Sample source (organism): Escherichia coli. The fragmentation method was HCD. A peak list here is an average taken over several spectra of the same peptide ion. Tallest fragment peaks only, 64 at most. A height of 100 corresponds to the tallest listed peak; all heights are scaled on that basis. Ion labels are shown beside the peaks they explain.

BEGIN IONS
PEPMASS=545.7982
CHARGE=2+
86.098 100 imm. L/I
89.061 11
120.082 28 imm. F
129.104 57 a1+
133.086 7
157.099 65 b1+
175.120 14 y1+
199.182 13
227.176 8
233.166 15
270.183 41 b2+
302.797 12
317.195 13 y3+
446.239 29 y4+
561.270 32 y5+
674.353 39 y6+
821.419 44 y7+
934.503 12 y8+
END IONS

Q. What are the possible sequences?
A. (+43.01)-LLFLDEAAR (prob. 0.99)

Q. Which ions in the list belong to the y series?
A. y1, y3, y4, y5, y6, y7 and y8.

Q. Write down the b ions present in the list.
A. b1 and b2.

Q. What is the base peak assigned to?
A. The ion at m/z 86.098 is imm. L/I, corresponding to the immonium ion of leucine or isoleucine.